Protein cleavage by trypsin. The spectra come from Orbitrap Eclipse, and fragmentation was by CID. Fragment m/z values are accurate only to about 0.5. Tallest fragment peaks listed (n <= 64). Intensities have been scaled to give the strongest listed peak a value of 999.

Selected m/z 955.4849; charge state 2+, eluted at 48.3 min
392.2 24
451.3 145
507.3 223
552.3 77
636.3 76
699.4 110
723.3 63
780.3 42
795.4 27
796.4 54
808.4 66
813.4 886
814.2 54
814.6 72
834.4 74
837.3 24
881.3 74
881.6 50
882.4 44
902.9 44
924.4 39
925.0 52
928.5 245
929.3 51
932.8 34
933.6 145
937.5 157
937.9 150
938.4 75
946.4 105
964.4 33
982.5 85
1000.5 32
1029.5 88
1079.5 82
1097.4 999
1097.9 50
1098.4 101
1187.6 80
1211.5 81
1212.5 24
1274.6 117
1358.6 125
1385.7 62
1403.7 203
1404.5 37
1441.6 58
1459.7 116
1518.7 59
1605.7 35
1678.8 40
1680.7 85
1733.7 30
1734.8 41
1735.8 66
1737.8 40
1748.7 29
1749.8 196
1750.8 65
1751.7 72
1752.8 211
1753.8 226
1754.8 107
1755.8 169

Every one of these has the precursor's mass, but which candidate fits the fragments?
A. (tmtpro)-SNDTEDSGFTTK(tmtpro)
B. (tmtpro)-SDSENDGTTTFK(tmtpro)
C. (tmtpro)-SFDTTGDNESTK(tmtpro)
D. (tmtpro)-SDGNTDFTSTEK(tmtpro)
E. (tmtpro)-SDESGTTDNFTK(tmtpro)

Candidate E.

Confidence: almost certain
Annotated peaks: 392.2 (b1) | 451.3 (y1) | 507.3 (b2) | 552.3 (y2) | 636.3 (b3) | 699.4 (y3) | 723.3 (b4) | 780.3 (b5) | 795.4 (y4-H2O) | 796.4 (y4-NH3) | 813.4 (y4) | 881.3 (b6) | 928.5 (y5) | 929.3 (y5 iso1) | 946.4 (prec-H2O²⁺) | 964.4 (b7-H2O) | 982.5 (b7) | 1029.5 (y6) | 1079.5 (b8-H2O) | 1097.4 (b8) | 1187.6 (y8) | 1211.5 (b9) | 1212.5 (b9 iso1) | 1274.6 (y9) | 1358.6 (b10) | 1385.7 (y10-H2O) | 1403.7 (y10) | 1404.5 (y10 iso1) | 1441.6 (b11-H2O) | 1459.7 (b11) | 1518.7 (y11)